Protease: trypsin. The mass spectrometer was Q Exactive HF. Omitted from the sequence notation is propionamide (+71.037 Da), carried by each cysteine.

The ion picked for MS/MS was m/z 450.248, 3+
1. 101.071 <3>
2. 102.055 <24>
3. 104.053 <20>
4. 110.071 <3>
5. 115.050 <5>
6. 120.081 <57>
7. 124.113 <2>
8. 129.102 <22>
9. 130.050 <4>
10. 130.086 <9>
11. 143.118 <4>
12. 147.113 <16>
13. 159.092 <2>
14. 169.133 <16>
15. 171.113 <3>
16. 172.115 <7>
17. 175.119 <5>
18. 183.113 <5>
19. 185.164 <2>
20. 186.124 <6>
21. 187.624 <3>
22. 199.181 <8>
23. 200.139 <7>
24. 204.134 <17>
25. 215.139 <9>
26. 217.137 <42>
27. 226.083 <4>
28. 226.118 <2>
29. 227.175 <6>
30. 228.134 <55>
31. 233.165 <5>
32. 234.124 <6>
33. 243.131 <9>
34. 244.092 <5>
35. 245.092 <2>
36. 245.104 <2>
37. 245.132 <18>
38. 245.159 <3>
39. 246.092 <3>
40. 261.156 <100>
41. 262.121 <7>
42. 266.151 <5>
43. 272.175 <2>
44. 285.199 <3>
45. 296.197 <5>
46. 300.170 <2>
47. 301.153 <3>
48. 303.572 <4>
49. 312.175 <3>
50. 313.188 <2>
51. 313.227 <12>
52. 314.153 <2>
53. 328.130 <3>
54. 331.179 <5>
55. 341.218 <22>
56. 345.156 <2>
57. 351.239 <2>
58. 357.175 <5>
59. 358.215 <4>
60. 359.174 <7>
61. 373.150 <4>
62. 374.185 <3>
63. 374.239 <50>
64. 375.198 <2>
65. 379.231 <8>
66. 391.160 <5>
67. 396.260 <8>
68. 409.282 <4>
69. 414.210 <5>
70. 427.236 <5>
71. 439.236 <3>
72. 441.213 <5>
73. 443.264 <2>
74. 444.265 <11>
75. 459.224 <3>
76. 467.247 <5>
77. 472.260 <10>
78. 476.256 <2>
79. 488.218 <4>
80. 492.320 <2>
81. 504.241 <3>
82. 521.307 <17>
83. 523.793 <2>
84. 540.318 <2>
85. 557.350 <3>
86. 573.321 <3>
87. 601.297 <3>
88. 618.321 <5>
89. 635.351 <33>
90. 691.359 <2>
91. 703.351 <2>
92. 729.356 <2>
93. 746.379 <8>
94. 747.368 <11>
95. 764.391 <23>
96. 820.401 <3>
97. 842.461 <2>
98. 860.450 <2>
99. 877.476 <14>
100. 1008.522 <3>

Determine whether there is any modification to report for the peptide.
No, there is none to report.

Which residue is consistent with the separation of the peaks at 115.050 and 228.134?
Measured gap 113.084 versus residue mass 113.084: a match to leucine or isoleucine (L/I).

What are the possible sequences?
GGLLMLENFIGGK - 0.99

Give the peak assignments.
147.113 [y1] | 204.134 [y2] | 261.156 [y3] | 374.239 [y4] | 187.624 [y4^2+] | 521.307 [y5] | 635.351 [y6] | 764.391 [y7] | 877.476 [y8] | 1008.522 [y9] | 115.050 [b2] | 228.134 [b3] | 341.218 [b4] | 472.260 [b5] | 129.102 [y1-H2O] | 130.086 [y1-NH3] | 186.124 [y2-H2O] | 618.321 [y6-NH3] | 746.379 [y7-H2O] | 747.368 [y7-NH3] | 374.185 [y7-NH3^2+] | 860.450 [y8-NH3] | 200.139 [a3] | 444.265 [a5] | 143.118 [int(GL-CO)] | 171.113 [int(GL)] | 199.181 [int(LL-CO)] | 215.139 [int(LE-CO)] | 217.137 [int(LM-CO)] | 226.083 [int(EN-H2O)] | 227.175 [int(LL)] | 234.124 [int(NF-CO)] | 243.131 [int(LE)] | 244.092 [int(EN)] | 245.132 [int(LM)] | 262.121 [int(NF)] | 357.175 [int(LEN)] | 358.215 [int(LLM)] | 373.150 [int(ENF-H2O)] | 391.160 [int(ENF)] | 488.218 [int(MLEN)] | 102.055 [imm E] | 104.053 [imm M] | 120.081 [imm F]